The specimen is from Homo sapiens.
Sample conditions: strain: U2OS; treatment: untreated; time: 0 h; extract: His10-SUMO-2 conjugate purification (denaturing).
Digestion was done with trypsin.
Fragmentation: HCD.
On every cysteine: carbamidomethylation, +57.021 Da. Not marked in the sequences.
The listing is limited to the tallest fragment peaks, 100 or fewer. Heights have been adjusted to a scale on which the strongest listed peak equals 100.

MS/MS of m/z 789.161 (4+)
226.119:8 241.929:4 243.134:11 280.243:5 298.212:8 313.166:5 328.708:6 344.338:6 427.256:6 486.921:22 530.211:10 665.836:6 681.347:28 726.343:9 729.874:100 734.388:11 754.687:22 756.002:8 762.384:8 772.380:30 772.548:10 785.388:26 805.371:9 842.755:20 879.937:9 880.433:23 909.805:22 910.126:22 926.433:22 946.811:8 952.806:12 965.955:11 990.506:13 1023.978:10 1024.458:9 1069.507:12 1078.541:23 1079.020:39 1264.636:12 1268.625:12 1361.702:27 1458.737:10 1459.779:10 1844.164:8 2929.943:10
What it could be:
1. ALIESLNQKPQTAGDQPPPTDTTHATHRK picked at isotope +1: 0.85
PTMs: none
Chemical formula: C134H218N42O46
Share of listed intensity explained: 51%
Cleavages seen: 10 of 28
Protein match: DnaJ homolog subfamily B member 12 (DNAJB12, Q9NXW2)
Organism: Homo sapiens
Neutral mass: 3152.615 Da (M+1 peak)
Order not fixed by the main ion series: A1-I3, N7-K9, P10-Q11, T12-A13, G14-Q16, P19-K29
Peak identities:
m/z 1264.636: y11
m/z 1361.702: y12
m/z 681.347: y12++
m/z 1458.737: y13
m/z 729.874: y13++
m/z 486.921: y13+++
m/z 879.937: y16++
m/z 965.955: y18++
m/z 1078.541: y20++
m/z 842.755: y23+++
m/z 880.433: y24+++
m/z 298.212: b3
m/z 427.256: b4
m/z 785.388: y14-NH3++
m/z 1069.507: y20-H2O++
m/z 226.119: internal-PQ
m/z 243.134: internal-IE